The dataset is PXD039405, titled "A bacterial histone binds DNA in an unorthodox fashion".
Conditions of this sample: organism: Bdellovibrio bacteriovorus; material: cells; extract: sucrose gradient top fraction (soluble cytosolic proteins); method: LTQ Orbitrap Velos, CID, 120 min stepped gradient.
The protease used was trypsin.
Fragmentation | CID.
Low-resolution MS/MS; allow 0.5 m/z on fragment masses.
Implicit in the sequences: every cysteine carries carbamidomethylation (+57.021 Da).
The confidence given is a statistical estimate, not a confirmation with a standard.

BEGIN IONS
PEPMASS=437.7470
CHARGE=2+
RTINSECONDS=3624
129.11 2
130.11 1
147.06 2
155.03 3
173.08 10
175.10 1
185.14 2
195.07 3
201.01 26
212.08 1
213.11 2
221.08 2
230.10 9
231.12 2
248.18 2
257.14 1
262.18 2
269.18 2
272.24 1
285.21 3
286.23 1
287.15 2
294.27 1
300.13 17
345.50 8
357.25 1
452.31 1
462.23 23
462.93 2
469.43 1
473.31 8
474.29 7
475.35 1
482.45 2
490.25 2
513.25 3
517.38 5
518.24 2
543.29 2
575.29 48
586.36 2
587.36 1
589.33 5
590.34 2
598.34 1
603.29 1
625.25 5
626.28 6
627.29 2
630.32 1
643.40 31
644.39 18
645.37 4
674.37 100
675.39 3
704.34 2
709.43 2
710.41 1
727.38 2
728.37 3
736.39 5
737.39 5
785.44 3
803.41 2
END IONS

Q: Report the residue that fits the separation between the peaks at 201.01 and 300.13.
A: They sit 99.12 apart, and that matches valine (V) (residue mass 99.07).

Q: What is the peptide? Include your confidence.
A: AEVISIDK (firm)

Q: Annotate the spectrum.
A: 147.06 y1, 173.08 a2, 201.01 b2, 300.13 b3, 462.23 y4, 575.29 y5, 674.37 y6, 675.39 y6 iso1, 728.37 b7, 785.44 y7-H2O

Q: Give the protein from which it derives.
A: Small ribosomal subunit protein bS1 (AZI86_17715, A0A150WFZ1, Bdellovibrio bacteriovorus), residues 514 to 521 (shared; other genes: 2).

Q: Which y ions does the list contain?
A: y1, y4, y5 and y6.

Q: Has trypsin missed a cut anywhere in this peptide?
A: Missed cleavages: none.

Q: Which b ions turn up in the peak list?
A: b2, b3 and b7.